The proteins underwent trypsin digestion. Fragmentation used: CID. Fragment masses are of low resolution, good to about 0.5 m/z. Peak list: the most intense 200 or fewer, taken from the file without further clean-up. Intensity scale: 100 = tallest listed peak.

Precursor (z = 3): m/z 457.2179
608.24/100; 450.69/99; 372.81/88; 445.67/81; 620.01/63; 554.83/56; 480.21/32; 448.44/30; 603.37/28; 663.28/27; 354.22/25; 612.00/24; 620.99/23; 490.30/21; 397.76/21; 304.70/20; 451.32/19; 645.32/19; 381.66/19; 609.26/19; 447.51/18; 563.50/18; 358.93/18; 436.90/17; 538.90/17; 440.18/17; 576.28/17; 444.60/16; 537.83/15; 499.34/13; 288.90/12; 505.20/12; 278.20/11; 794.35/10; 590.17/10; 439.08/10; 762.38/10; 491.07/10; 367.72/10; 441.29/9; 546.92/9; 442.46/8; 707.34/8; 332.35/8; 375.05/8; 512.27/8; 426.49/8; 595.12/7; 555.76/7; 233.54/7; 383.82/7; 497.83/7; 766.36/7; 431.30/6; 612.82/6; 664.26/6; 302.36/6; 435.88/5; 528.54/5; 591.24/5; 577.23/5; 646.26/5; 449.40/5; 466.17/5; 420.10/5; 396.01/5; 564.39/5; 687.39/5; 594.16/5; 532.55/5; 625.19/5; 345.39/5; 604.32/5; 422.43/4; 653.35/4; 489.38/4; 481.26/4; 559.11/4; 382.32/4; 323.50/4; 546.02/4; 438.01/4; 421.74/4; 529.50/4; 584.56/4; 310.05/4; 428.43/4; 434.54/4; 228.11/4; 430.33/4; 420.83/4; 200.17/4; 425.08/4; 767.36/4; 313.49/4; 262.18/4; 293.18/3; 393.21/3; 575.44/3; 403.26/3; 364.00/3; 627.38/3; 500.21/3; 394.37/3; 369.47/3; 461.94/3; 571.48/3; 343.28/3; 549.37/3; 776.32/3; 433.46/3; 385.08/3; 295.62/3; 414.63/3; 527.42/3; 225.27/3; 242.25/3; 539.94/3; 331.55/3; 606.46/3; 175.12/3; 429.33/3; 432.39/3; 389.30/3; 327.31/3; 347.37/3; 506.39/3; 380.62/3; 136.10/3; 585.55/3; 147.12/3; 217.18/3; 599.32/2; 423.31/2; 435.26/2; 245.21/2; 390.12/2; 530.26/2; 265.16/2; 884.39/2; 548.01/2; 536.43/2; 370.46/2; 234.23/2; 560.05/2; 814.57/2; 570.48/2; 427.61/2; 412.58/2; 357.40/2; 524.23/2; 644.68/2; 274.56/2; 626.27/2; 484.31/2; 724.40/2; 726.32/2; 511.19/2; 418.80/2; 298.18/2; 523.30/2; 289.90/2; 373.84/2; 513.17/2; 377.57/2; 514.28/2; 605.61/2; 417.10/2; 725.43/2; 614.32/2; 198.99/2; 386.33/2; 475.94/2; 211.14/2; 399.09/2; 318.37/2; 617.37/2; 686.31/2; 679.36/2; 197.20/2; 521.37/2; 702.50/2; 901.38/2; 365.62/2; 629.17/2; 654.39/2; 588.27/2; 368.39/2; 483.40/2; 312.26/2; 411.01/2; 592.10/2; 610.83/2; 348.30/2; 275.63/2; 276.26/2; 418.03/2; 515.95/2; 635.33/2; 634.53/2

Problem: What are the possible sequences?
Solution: {"KFNDASVQSDMK": "99%"}

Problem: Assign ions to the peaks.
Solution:
m/z 147.12: y1 +K
m/z 278.20: y2 +M
m/z 393.21: y3 +D
m/z 480.21: y4 +S
m/z 608.24: y5 +Q
m/z 304.70: y5(2+)
m/z 707.34: y6 +V
m/z 354.22: y6(2+)
m/z 794.35: y7 +S
m/z 397.76: y7(2+)
m/z 505.20: b4
m/z 576.28: b5 +A
m/z 288.90: b5(2+)
m/z 663.28: b6 +S
m/z 762.38: b7 +V
m/z 381.66: b7(2+)
m/z 445.67: b8(2+) +Q
m/z 546.92: b10(2+) +SD
m/z 590.17: y5-H2O
m/z 645.32: b6-H2O
m/z 372.81: b7-H2O(2+)
m/z 436.90: b8-H2O(2+)
m/z 537.83: b10-H2O(2+)
m/z 603.37: b11-H2O(2+)
m/z 451.32: precursor-H2O(3+)
m/z 481.26: y4+i
m/z 506.39: b4+i
m/z 577.23: b5+i
m/z 609.26: y5+i
m/z 646.26: b6-H2O+i
m/z 664.26: b6+i